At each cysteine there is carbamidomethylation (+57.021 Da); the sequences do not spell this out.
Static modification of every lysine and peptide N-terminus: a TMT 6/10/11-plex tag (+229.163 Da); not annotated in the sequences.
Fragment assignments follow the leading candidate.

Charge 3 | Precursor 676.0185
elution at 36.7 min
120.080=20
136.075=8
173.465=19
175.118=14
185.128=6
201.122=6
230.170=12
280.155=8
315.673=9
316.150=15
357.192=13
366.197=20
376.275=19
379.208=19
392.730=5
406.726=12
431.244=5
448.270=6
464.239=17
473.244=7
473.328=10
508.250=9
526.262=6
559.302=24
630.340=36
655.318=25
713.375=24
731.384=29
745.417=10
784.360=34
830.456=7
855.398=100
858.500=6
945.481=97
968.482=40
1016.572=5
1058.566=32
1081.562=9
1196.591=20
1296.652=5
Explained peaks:
y1 +R: 175.118
y3 +GF: 379.208
y4 +E: 508.250
y5 +F: 655.318
y6 +E: 784.360
y7 +A: 855.398
y8 +I: 968.482
y9 +L: 1081.562
y10 +D: 1196.591
b2 +SN: 431.244
b3 +Q: 559.302
b4 +A: 630.340
b5 +T: 731.384
b6 +V: 830.456
b7 +D: 945.481
b8 +L: 1058.566
b5-H2O: 713.375
internal-IA: 185.128
internal-TV: 201.122
internal-TVD: 316.150
F immonium: 120.080
whole tag: 230.170
Top hit: SNQATVDLIAEFEGFR
Match confidence: 99%
Modified residues: only the fixed ones | Molecular formula: C87[13C]4H141N22[15N]O29 | Monoisotopic mass: 2025.0370 Da | Precursor mass error: -1.6 ppm | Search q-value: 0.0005 | Source protein: SH3b domain-containing protein (CTHT_0004310, G0RZV2) | Position in protein: 104-119 | Measured neutral mass: 2025.034 Da | Order taken from the database: S1-N2, G14-F15

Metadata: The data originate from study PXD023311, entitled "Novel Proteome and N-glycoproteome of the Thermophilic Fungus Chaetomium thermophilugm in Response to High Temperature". The sample analysed here came from Thermochaetoides thermophila. Sample details: strain: CGMCC 3.17990; material: mycelium; medium: CCM medium; time: 3 days growth; temperature: 30, 50 and 55 °C mixed in one TMT set; fraction: 16. Cleavage enzyme: trypsin. Mass spectrometer Q Exactive Plus, fragmentation HCD.